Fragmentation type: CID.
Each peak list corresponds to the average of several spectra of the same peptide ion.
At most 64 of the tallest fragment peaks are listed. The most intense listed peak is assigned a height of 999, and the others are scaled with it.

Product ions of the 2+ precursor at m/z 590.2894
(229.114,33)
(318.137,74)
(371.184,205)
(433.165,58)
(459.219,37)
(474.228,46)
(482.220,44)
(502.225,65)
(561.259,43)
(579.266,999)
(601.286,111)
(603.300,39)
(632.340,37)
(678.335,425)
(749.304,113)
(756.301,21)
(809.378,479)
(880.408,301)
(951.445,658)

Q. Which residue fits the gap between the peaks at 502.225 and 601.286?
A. Taking the difference yields 99.061, in agreement with valine (V), residue mass 99.068.

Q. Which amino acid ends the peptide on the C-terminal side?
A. Lysine, i.e. K.

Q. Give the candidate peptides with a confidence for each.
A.
- N(deam)IAAMVPGYDK (prob. 0.99)

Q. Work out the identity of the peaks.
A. b2+ 229.114, internal-PGY 318.137, b4+ 371.184, internal-PGYD 433.165, a5+ 474.228, y4+ 482.220, b5+ 502.225, y5-H2O+ 561.259, y5+ 579.266, b6+ 601.286, y6+ 678.335, y7+ 809.378, y8+ 880.408, y9+ 951.445

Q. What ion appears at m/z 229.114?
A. m/z 229.114 is identified as b2+, representing the first 2 residues (NI), charge 1+.

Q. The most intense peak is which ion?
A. You are looking at y5+ at m/z 579.266, which corresponds to the last 5 residues (PGYDK), charge 1+.

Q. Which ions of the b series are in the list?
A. b2, b4, b5 and b6.